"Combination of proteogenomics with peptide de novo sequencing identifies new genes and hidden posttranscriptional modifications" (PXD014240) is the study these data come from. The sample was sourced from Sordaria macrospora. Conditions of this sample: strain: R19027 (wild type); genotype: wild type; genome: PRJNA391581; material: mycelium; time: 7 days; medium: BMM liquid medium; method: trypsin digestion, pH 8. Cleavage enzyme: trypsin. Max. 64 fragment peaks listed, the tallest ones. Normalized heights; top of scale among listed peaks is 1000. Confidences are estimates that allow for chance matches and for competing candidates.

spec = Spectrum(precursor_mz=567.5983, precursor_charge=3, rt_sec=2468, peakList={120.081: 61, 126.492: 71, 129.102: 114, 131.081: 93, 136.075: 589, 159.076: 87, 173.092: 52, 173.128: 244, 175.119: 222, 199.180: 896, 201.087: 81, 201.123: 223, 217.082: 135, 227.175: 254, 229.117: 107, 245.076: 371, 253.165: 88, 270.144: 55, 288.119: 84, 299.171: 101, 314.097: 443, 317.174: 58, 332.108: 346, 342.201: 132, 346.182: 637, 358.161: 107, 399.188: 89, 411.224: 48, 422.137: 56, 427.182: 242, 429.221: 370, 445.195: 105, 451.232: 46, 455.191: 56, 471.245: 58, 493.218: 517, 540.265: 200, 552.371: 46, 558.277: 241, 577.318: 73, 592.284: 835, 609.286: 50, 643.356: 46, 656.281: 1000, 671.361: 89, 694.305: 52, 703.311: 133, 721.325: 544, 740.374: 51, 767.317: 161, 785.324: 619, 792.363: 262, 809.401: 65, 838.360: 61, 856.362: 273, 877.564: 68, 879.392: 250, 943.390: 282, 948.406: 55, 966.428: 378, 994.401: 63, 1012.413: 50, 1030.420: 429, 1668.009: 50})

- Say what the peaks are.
  internal SA-CO: 131.081
imm Y: 136.075
internal SA: 159.076
internal AE-CO: 173.092
internal SL-CO: 173.128
y(1): 175.119
a(2): 199.180
internal AE: 201.087
internal SL: 201.123
internal ES: 217.082
b(2): 227.175
internal ID: 229.117
internal DE: 245.076
internal SAE: 288.119
internal DES-H2O: 314.097
internal DES: 332.108
b(3): 342.201
y(3): 346.182
internal IDE: 358.161
y(4)-CH4SO: 429.221
internal IDES: 445.195
b(4): 471.245
y(4): 493.218
b(5)-H2O: 540.265
b(5): 558.277
y(5)-CH4SO: 592.284
y(5): 656.281
b(6): 671.361
y(6)-CH4SO: 721.325
b(7)-H2O: 740.374
y(6)-H2O: 767.317
y(6): 785.324
y(7)-CH4SO: 792.363
y(7): 856.362
y(8)-CH4SO: 879.392
y(8): 943.390
y(9)-CH4SO: 966.428
y(9)-H2O: 1012.413
y(9): 1030.420

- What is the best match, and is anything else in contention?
  - LIDESLSSAEYM[Oxidation]GNR (high, 99%)

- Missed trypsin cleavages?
  Zero missed sites.

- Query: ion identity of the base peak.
  The ion observed at m/z 656.281 is y(5). It represents the last 5 residues (YMGNR), charge 1+.